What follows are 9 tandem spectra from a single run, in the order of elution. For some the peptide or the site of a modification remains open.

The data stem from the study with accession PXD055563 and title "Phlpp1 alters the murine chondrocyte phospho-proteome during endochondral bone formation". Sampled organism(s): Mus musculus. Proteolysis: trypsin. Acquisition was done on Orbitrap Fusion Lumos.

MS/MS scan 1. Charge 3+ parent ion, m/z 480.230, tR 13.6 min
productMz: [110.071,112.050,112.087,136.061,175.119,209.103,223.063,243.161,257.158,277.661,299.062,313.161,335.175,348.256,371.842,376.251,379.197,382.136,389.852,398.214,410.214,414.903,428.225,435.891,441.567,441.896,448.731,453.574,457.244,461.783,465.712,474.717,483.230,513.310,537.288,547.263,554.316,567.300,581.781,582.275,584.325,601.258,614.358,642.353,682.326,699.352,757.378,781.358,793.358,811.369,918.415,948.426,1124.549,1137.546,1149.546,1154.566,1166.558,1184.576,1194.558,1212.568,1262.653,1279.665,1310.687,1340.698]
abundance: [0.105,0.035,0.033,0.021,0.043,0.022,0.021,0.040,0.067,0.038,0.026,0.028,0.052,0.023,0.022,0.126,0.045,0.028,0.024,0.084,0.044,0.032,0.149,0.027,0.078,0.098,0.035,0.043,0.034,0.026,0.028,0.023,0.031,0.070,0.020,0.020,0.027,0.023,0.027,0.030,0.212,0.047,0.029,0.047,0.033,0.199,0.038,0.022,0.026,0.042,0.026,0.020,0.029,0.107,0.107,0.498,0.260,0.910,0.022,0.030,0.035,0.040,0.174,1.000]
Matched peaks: {"y1 +R": 175.119, "b1 +[TMTpro]-A": 376.251, "b2 +H": 513.310, "b2++": 257.158, "b3 +E": 642.353, "b4 +D": 757.378, "b4++": 379.197, "b5++ +R": 457.244, "y4-H3PO4": 428.225, "y5-H3PO4": 584.325, "y6-H3PO4": 699.352, "y8-H3PO4++": 483.230, "b5-NH3++": 448.731, "a1": 348.256, "a3": 614.358, "internal-HED": 382.136, "imm H": 110.071, "imm R-NH3": 112.087}
Proposed sequence: [TMTpro]-AHEDRPS[Phospho]SR 0.50 or [TMTpro]-AHEDRPSS[Phospho]R 0.50
The site of the modification is ambiguous.
Observed mass: 1437.668 Da

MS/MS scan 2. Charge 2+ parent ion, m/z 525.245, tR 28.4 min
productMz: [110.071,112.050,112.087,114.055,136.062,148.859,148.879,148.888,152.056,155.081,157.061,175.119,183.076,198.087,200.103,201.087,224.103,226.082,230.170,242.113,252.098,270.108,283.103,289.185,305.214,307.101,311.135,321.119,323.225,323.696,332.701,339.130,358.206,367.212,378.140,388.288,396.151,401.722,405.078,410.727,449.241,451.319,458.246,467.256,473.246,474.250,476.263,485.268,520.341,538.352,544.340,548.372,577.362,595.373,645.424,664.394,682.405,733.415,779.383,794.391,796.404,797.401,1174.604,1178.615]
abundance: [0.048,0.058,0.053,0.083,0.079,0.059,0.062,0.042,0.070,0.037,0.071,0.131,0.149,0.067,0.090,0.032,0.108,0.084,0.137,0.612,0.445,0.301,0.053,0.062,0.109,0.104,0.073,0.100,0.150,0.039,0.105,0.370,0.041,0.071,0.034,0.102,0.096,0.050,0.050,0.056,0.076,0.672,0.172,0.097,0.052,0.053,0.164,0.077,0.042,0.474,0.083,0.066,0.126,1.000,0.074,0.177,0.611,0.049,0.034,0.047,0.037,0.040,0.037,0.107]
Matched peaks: {"y1 +K[TMTpro]": 451.319, "y2 +S": 538.352, "y3 +G": 595.373, "y4 +S": 682.405, "b1 +[Acetyl]-A": 114.055, "b2 +S": 201.087, "y2-H2O": 520.341, "y3-H2O": 577.362, "y4-H2O": 664.394, "y4-H2O++": 332.701, "b2-H2O": 183.076, "b3-H3PO4": 270.108, "whole tag": 305.214}
Proposed sequence: [Acetyl]-ASS[Phospho]SGSK[TMTpro] 0.35 or [Acetyl]-AS[Phospho]SSGSK[TMTpro] 0.35 or [Acetyl]-ASSS[Phospho]GSK[TMTpro] 0.25
The site of the modification is ambiguous.
Observed mass: 1048.475 Da

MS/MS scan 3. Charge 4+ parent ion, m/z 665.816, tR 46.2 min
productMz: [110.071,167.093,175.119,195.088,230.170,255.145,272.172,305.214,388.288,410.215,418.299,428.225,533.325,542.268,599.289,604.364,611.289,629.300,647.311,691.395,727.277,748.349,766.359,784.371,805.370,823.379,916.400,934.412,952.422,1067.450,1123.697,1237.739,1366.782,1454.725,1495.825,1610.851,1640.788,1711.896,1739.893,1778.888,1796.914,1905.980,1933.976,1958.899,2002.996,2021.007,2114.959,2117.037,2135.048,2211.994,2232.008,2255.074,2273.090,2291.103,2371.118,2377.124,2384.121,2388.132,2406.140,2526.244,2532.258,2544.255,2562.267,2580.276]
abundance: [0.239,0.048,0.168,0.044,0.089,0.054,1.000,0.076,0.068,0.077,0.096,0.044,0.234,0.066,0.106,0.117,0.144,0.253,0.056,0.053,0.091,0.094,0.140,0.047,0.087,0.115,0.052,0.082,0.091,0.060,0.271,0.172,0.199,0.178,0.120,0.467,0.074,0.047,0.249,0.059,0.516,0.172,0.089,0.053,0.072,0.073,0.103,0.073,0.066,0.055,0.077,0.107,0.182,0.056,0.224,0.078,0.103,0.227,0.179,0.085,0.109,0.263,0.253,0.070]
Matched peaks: {"y1 +R": 175.119, "y2 +P": 272.172, "y6": 727.277, "b1 +[TMTpro]-I": 418.299, "b2 +D": 533.325, "b3 +A": 604.364, "b4 +S": 691.395, "b5 +K[TMTpro]": 1123.697, "b6 +N": 1237.739, "b7 +E": 1366.782, "b8 +E": 1495.825, "b9 +D": 1610.851, "b10 +E": 1739.893, "b11 +G": 1796.914, "b12 +H": 1933.976, "b13 +S": 2021.007, "b14 +N": 2135.048, "y2-NH3": 255.145, "y4-H3PO4": 428.225, "y5-H3PO4": 542.268, "y6-H3PO4": 629.300, "y7-H3PO4": 766.359, "y8-H3PO4": 823.379, "y9-H3PO4": 952.422, "y10-H3PO4": 1067.450, "y15-H3PO4": 1958.899, "b13-H2O": 2002.996, "b14-H2O": 2117.037, "b16-H3PO4": 2291.103, "a10": 1711.896, "a12": 1905.980, "internal-GH-CO": 167.093, "internal-GH": 195.088, "imm H": 110.071, "whole tag": 305.214}
Proposed sequence: [TMTpro]-IDASK[TMTpro]NEEDEGHSNSS[Phospho]PR 0.90 or [TMTpro]-IDASK[TMTpro]NEEDEGHSNS[Phospho]SPR 0.05
The site of the modification is ambiguous.
PTMs: a TMTpro tag on the N-terminus, a TMTpro tag on K5 and phosphorylation on S16; Elemental formula: C93[13C]14H173N28[15N]4O44P; Observed mass: 2659.235 Da; Order not shown by the fragments: S15-S16

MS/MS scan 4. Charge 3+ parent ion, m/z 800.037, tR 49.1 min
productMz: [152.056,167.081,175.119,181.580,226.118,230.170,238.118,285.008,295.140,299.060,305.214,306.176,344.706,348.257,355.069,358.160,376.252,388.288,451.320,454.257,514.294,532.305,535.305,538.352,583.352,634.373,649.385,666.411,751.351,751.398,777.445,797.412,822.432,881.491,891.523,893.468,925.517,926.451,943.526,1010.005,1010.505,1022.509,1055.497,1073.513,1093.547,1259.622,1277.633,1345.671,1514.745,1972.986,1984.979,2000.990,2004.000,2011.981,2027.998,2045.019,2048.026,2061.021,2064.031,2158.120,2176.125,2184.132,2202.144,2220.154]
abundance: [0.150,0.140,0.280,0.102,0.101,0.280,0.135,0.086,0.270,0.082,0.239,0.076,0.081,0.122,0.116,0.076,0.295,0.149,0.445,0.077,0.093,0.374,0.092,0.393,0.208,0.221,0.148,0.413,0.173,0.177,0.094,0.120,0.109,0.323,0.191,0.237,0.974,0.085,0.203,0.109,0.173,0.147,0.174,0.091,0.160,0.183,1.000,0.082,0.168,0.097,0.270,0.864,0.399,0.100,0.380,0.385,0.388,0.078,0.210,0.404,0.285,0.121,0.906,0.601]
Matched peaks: {"y1 +R": 175.119, "y7": 751.398, "y8 +A": 822.432, "y9 +A": 893.468, "y10 +E": 1022.509, "y11 +A": 1093.547, "y13-H3PO4": 1259.622, "y16-H3PO4": 1514.745, "b3-H3PO4": 532.305, "b4-H3PO4++": 344.706, "b7-H3PO4": 943.526, "whole tag": 305.214}
Proposed sequence: [TMTpro]-GTS[Phospho]RPGTPS[Phospho]AEAASTSSTLR 0.45 or [TMTpro]-GTS[Phospho]RPGT[Phospho]PSAEAASTSSTLR 0.30 or [TMTpro]-GT[Phospho]SRPGTPS[Phospho]AEAASTSSTLR 0.05
The site of the modification is ambiguous.
Observed mass: 2397.089 Da

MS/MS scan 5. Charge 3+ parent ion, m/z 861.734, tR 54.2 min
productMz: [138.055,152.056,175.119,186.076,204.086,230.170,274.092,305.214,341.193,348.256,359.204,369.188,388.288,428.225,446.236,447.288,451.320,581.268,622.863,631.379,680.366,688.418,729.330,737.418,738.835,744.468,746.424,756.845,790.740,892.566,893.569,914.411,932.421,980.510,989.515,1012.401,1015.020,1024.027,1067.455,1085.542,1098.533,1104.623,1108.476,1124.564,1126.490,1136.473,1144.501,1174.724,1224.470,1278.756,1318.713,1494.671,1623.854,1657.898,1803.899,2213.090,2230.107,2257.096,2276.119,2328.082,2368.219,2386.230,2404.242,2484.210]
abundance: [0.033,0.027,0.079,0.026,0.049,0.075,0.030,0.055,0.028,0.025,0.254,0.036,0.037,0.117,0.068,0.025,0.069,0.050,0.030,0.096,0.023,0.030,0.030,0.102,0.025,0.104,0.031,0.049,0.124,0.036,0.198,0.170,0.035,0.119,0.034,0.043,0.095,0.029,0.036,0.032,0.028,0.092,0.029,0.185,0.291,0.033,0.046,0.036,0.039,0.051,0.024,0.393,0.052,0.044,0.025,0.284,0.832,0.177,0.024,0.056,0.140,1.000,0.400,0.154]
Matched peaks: {"y1 +R": 175.119, "y3 +PS": 359.204, "y10": 1224.470, "b6++": 680.366, "y3-H2O": 341.193, "y4-H3PO4": 428.225, "y6-H3PO4": 729.330, "y8-H3PO4": 914.411, "y10-H3PO4": 1126.490, "y13-H3PO4": 1494.671, "b3-H3PO4": 893.569, "b3-H3PO4++": 447.288, "b6-H3PO4++": 631.379, "b8-H3PO4++": 737.418, "b12-H3PO4++": 980.510, "internal-PRD": 369.188, "internal-PRDPD": 581.268, "whole tag": 305.214}
Proposed sequence: [TMTpro]-SK[TMTpro]S[Phospho]PRDPDANWDS[Phospho]PSR 0.80 or [TMTpro]-S[Phospho]K[TMTpro]SPRDPDANWDS[Phospho]PSR 0.15
The site of the modification is ambiguous.
Observed mass: 2582.180 Da

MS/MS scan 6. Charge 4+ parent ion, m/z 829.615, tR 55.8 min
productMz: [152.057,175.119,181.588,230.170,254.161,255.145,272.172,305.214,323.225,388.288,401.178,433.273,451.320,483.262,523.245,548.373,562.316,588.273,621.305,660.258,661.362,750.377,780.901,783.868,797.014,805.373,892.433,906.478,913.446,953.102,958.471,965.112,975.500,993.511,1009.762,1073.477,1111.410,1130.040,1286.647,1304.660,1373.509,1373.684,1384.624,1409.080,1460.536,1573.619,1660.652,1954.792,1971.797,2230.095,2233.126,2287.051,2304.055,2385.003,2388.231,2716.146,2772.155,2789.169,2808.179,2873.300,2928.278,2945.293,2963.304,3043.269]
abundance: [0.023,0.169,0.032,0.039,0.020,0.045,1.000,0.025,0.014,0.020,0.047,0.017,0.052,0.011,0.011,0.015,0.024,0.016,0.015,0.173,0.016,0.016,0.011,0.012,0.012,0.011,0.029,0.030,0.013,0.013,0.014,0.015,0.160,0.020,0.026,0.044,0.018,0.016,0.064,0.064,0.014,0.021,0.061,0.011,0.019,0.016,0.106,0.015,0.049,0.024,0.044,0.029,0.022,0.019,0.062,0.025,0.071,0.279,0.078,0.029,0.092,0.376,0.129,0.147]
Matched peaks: {"y1 +R": 175.119, "y2 +P": 272.172, "b1 +[TMTpro]-Q": 433.273, "b2 +E": 562.316, "b4 +MG": 750.377, "b5 +R": 906.478, "b6 +S[Phospho]": 1073.477, "b9 +PVD": 1384.624, "b19": 2385.003, "y2-H2O": 254.161, "y2-NH3": 255.145, "b6-H3PO4": 975.500, "b9-H3PO4": 1286.647, "b10-H3PO4": 1373.684, "b11-H2O++": 783.868, "b19-H3PO4": 2287.051, "internal-DRE": 401.178, "whole tag": 305.214}
Proposed sequence: [TMTpro]-QEMGRS[Phospho]PVDSLSSSSSSYDGSDREDPR 0.55 or [TMTpro]-QEMGRSPVDS[Phospho]LSSSSSSYDGSDREDPR 0.05
The site of the modification is ambiguous.
Observed mass: 3314.431 Da

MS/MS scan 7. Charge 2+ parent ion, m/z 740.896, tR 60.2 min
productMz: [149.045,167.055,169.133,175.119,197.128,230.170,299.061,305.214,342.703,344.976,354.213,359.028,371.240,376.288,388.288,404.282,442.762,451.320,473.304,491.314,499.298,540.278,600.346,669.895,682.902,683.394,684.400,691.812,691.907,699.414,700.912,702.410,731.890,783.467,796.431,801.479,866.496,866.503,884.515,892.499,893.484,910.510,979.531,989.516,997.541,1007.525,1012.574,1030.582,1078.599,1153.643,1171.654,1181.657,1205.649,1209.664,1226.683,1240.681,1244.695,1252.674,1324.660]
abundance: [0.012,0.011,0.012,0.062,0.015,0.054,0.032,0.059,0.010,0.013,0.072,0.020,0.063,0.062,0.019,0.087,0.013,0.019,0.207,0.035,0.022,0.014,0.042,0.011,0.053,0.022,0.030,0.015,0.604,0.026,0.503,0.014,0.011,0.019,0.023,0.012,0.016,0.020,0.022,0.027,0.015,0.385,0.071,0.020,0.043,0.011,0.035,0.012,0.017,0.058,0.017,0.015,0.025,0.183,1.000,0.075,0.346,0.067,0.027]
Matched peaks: {"y1 +R": 175.119, "y3 +PV": 371.240, "y4 +Q": 499.298, "y5 +T": 600.346, "y6 +V": 699.414, "y8 +PN": 910.510, "b1 +[TMTpro]-V": 404.282, "y3-NH3": 354.213, "y7-NH3": 796.431, "y8-H2O": 892.499, "y8-NH3": 893.484, "y9-H3PO4": 979.531, "b2-H3PO4": 473.304, "b4-H3PO4": 684.400, "b5-H3PO4": 783.467, "b6-H3PO4": 884.515, "b7-H3PO4": 1012.574, "a1": 376.288, "prec-H3PO4++": 691.907, "prec-H2O++": 731.890, "internal-PNVTQ": 540.278, "whole tag": 305.214}
Proposed sequence: [TMTpro]-VS[Phospho]PNVTQPVR 0.99
PTMs: a TMTpro tag on the N-terminus and phosphorylation on S2; Elemental formula: C55[13C]7H107N16[15N]2O21P; Observed mass: 1479.777 Da; Order not shown by the fragments: P3-N4, P8-V9

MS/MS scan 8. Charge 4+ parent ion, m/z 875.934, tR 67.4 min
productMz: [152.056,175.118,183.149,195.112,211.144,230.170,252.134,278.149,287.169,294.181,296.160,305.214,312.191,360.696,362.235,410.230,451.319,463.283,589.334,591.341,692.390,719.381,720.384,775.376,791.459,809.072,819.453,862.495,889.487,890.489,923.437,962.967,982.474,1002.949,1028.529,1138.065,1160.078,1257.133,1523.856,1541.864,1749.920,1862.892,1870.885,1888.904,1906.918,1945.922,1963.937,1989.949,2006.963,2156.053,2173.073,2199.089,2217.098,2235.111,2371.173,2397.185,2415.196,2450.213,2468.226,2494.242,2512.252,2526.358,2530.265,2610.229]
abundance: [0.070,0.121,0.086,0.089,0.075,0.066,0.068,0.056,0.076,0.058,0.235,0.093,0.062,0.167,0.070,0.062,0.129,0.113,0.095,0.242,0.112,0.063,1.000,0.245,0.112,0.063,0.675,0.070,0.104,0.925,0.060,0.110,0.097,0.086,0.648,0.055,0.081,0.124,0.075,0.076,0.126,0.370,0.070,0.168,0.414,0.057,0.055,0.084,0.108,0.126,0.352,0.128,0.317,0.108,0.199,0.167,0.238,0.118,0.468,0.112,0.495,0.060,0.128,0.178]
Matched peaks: {"y1 +R": 175.118, "y7": 775.376, "y9 +PR": 1028.529, "y18++": 1002.949, "b1 +[TMTpro]-G": 362.235, "b2 +T": 463.283, "b3 +Q": 591.341, "b4 +E": 720.384, "b5 +V": 819.453, "b6 +A": 890.489, "y18-H3PO4": 1906.918, "y22-H3PO4++": 1160.078, "y24-H3PO4++": 1257.133, "a4": 692.390, "a5": 791.459, "a6": 862.495, "internal-PL-CO": 183.149, "internal-PP": 195.112, "internal-PL": 211.144, "internal-PPT-H2O": 278.149, "internal-TPL-H2O": 294.181, "internal-PPT": 296.160, "internal-TPL": 312.191, "whole tag": 305.214}
Proposed sequence: [TMTpro]-GTQEVAPPTPLTPTSHTANTS[Phospho]PRPVSGMER 0.60 or [TMTpro]-GTQEVAPPT[Phospho]PLTPTSHTANTSPRPVSGMER 0.05 or [TMTpro]-GTQEVAPPTPLTPTS[Phospho]HTANTSPRPVSGMER 0.05
The site of the modification is ambiguous.
Observed mass: 3499.707 Da

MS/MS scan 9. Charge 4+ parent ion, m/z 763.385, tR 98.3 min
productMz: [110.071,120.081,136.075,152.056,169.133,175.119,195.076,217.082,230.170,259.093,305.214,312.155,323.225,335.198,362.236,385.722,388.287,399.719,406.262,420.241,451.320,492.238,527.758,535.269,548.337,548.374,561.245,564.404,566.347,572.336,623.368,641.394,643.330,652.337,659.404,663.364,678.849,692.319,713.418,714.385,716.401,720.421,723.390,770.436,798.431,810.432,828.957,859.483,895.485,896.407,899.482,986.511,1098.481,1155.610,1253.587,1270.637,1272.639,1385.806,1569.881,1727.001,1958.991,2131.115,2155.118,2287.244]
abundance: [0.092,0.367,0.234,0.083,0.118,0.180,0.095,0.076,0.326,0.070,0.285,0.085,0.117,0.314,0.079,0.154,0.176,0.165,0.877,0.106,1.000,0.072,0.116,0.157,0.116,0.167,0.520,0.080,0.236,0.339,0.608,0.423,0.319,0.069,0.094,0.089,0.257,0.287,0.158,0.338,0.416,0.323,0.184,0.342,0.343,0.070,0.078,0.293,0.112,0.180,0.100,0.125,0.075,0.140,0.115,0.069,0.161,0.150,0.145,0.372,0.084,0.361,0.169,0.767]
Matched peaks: {"y1 +K[TMTpro]": 451.320, "y2 +D": 566.347, "y3 +G": 623.368, "y4 +F": 770.436, "y4++": 385.722, "y5 +E": 899.482, "y6 +S": 986.511, "y11": 1958.991, "y13 +PV": 2155.118, "b1 +[TMTpro]-T": 406.262, "b5": 896.407, "y2-H2O": 548.337, "b3-H3PO4": 572.336, "b5-H3PO4": 798.431, "b6-H3PO4": 895.485, "b10-H3PO4++": 828.957, "internal-PVD": 312.155, "internal-DK[TMTpro]D": 663.364, "internal-DK[TMTpro]DF": 810.432, "internal-PVDK[TMTpro]D": 859.483, "imm F": 120.081, "imm Y": 136.075, "whole tag": 305.214}
Proposed sequence: [TMTpro]-TPS[Phospho]PEPVDK[TMTpro]DFYSEFGDK[TMTpro] 0.99
PTMs: a TMTpro tag on the N-terminus, phosphorylation on S3, a TMTpro tag on K9 and a TMTpro tag on K18; Elemental formula: C117[13C]21H208N23[15N]6O45P; Observed mass: 3049.511 Da; Order not shown by the fragments: P2-E5, P6-V7, D8-Y12